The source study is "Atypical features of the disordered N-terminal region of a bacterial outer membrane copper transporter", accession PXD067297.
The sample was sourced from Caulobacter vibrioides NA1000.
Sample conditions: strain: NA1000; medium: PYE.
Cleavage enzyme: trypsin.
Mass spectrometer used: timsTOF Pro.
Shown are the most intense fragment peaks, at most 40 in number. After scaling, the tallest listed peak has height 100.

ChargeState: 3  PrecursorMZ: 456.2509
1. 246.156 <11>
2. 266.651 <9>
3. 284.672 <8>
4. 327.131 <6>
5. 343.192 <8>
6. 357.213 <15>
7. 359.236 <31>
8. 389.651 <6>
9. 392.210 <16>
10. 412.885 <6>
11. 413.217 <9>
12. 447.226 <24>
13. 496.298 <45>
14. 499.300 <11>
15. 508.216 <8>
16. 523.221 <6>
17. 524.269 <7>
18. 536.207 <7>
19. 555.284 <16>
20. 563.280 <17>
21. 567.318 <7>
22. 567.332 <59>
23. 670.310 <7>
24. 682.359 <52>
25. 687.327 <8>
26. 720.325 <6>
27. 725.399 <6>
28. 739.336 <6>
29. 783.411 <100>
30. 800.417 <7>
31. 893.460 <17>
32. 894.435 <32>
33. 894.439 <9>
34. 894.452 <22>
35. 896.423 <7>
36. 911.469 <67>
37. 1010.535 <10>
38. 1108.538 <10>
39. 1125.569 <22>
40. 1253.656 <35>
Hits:
1. LKDVQTDAHLAR, very high, 99%
Chemical formula: C58H99N19O19
Precursor mass error: -4.1 ppm
Intensity explained: 74%
Bonds covered: 10 of 11
Protein: Succinate dehydrogenase flavoprotein subunit (CCNA_03642, A0A0H3CCQ9)
Location: 433-444
Observed mass: 1365.731 Da
Cleavage: one end was not made by the enzyme
Order not shown by the fragments: A11-R12
Assignments: [(246.16, "y2"), (343.19, "b6 2+"), (357.21, "b3"), (359.24, "y3"), (392.21, "y7 2+"), (447.23, "y8-H2O 2+"), (496.30, "y4"), (563.28, "y10 2+"), (567.32, "b5-NH3"), (567.33, "y5"), (682.36, "y6"), (783.41, "y7"), (800.42, "b7"), (893.46, "y8-H2O"), (894.44, "y8-NH3"), (911.47, "y8"), (1010.54, "y9"), (1108.54, "y10-NH3"), (1125.57, "y10"), (1253.66, "y11")]